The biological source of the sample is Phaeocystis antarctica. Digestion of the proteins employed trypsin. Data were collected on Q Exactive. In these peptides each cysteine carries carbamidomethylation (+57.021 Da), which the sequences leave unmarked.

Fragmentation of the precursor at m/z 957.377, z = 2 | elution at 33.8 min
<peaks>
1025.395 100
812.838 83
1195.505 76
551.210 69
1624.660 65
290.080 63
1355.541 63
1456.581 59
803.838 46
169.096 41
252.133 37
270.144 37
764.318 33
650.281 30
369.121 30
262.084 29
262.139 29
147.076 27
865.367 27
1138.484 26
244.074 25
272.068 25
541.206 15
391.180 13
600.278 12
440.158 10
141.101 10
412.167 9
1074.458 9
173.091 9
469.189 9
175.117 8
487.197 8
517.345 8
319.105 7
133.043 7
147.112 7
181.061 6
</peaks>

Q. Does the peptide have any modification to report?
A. No modification to report.

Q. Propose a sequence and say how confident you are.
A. ECPATCGICTNVCEDK
Estimated confidence: 99%

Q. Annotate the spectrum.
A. 133.043: immonium C(cam); 141.101: PA-CO internal; 147.112: y1; 169.096: PA internal; 173.091: AT internal; 252.133: PAT-H2O internal; 262.084: a2; 262.139: y2; 270.144: PAT internal; 272.068: b2-H2O; 290.080: b2; 319.105: TCG internal; 369.121: b3-H2O; 391.180: y3; 440.158: b4-H2O; 487.197: PATCG internal; 541.206: b5-H2O; 551.210: y4; 600.278: PATCGI internal; 650.281: y5; 764.318: y6; 803.838: y14-H2O++; 812.838: y14++; 865.367: y7; 1025.395: y8; 1138.484: y9; 1195.505: y10; 1355.541: y11; 1456.581: y12; 1624.660: y14

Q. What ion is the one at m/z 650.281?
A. m/z 650.281, ion y5, the last 5 residues (VCEDK), charge 1+.

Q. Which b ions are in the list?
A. b2.

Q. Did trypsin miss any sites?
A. Zero.

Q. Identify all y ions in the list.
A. y1, y2, y3, y4, y5, y6, y7, y8, y9, y10, y11, y12 and y14.